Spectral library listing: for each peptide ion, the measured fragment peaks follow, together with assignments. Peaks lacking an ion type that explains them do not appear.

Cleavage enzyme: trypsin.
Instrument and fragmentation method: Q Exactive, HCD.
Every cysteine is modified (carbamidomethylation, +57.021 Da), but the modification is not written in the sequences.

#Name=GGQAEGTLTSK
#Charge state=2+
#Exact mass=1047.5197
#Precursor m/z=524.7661
# mz, I, annotation
84.04, 193, E-H2O immonium
87.06, 147, a2
101.07, 999, Q immonium
115.05, 477, b2
129.10, 70, y1-H2O
147.11, 108, y1
186.09, 138, int(GQ)
200.10, 35, int(QA)
215.11, 119, a3
216.13, 34, y2-H2O
234.14, 197, y2
243.11, 759, b3
286.15, 54, a4
297.12, 35, b4-NH3
314.14, 208, b4
335.19, 363, y3
426.16, 35, b5-NH3
443.19, 65, b5
448.27, 122, y4
458.74, 338, y9-H2O^2+
515.76, 107, parent-H2O^2+
549.32, 93, y5
588.33, 53, y6-H2O
606.34, 812, y6
717.38, 141, y7-H2O
735.38, 678, y7
788.41, 87, y8-H2O
806.42, 937, y8
917.45, 87, y9-NH3
Confidence in the match: 99%